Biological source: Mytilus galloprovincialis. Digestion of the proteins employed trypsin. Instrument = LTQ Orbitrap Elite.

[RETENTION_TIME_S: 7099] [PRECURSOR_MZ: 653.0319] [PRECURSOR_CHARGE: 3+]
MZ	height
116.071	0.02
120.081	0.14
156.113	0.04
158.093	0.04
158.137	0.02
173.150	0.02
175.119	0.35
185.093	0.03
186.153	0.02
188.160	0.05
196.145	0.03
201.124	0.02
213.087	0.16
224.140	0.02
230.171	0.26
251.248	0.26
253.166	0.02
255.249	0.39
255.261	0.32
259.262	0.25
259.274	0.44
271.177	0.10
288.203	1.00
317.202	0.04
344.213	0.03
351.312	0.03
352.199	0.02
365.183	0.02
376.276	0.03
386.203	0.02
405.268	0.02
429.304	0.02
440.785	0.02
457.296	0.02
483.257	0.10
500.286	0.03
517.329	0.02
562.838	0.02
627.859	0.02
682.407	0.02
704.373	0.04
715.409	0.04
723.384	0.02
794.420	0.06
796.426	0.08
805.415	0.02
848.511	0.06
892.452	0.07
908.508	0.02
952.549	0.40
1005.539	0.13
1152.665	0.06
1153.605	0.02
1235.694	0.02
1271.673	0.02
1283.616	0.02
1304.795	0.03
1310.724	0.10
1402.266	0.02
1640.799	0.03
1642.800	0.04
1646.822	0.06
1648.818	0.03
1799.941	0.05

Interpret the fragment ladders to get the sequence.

Precursor neutral mass is 1956.074 Da (m/z 653.0319, charge state 3+).

y series, read from the C-terminus, beginning at water plus a proton (19.018):
y1 175.119: +156.101 = R
y2 288.203: +113.084 = L/I
y4 500.286: +212.083 = a gap, perhaps D + P
y6 704.373: +204.087 = a gap, perhaps F + G
y7 805.415: +101.042 = T
y8 892.452: +87.037 = S
y9 1005.539: +113.087 = L/I
y11 1283.616: +278.077 = a gap, perhaps D + Y, or M + M(+15.99)
The whole peptide (MH+) lies 673.47 above the last y ion, matching a gap, perhaps K(+229.16) + S, after taking off the terminal +229.16

b-ion ladder, read starting at the N-terminus, from a single proton (1.007):
b1 317.202: +316.195 = S with the terminal +229.16
b ion 952.549: +635.347 = residues left unassigned
b ion 1152.665: +200.116 = a gap, perhaps L/I + S, or T + V
b ion 1310.724: +158.059 = a gap, perhaps A + S, or G + T

b 317.202 plus y 1283.616 differs from the neutral mass plus two protons by 357.27 = K(+229.16)
b 1310.724 plus y 704.373 differs from the neutral mass plus two protons by 57.01 = G
b 1310.724 plus y 500.286 differs from the neutral mass plus two protons by 147.08 = F

Partial sequence: (tmt)-SK(tmt)<278.077>LSTGF<212.083>LR. L stands for leucine or isoleucine, which have the same mass.

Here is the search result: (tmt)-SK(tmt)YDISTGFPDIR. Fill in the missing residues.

YD accounts for the 278.077 gap (calc. 278.090).
PD accounts for the 212.083 gap (calc. 212.080).
Calculated mass 1956.072 Da; observed 1956.074 Da.

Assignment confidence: 99%
Peaks accounted for: 175.12 [y1] | 288.20 [y2] | 500.29 [y4] | 704.37 [y6] | 805.42 [y7] | 892.45 [y8] | 1005.54 [y9] | 1283.62 [y11] | 317.20 [b1] | 952.55 [b4] | 1152.67 [b6] | 1310.72 [b8] | 158.09 [y1-NH3] | 271.18 [y2-NH3] | 386.20 [y3-NH3] | 483.26 [y4-NH3] | 1235.69 [b7-H2O] | 185.09 [internal PD-CO] | 201.12 [internal IS] | 213.09 [internal PD] | 120.08 [F immonium] | 230.17 [tag ion]